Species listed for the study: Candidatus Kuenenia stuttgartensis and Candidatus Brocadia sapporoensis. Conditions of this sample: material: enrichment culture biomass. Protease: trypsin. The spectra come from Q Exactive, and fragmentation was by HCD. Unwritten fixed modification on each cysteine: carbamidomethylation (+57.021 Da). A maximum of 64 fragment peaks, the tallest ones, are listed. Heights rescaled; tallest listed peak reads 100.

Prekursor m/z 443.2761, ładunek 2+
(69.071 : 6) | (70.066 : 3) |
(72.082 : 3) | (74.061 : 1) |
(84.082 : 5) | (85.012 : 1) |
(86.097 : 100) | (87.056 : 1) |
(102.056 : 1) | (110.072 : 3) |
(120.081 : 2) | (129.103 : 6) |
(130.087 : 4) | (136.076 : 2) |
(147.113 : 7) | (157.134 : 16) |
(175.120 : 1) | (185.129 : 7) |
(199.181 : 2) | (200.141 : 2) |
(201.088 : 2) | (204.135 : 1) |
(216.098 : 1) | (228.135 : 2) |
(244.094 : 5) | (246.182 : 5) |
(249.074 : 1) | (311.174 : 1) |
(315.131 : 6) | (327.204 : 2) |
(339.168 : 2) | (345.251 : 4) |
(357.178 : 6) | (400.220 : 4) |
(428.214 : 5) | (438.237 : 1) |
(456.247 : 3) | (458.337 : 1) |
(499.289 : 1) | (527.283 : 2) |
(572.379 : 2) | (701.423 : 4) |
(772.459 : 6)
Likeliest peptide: IAENIVVK 0.99
Mods: none | Chemical formula: C40H72N10O12 | Precursor error: +5.1 ppm | Bonds covered: 7 of 7 | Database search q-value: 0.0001 | From protein: Probable transaldolase (fsaA, Q1Q794) | Species: Kuenenia stuttgartiensis | Order not shown by the fragments: none
Explained peaks:
m/z 147.113: y1
m/z 246.182: y2
m/z 345.251: y3
m/z 458.337: y4
m/z 572.379: y5
m/z 701.423: y6
m/z 772.459: y7
m/z 185.129: b2
m/z 428.214: b4
m/z 129.103: y1-18
m/z 130.087: y1-17
m/z 157.134: a2
m/z 400.220: a4
m/z 200.141: internal NI-28
m/z 201.088: internal AE
m/z 216.098: internal EN-28
m/z 228.135: internal NI
m/z 244.094: internal EN
m/z 315.131: internal AEN
m/z 327.204: internal NIV
m/z 339.168: internal ENI-18
m/z 357.178: internal ENI
m/z 456.247: internal ENIV
m/z 72.082: immonium V
m/z 84.082: immonium K-17
m/z 86.097: immonium L/I
m/z 87.056: immonium N
m/z 102.056: immonium E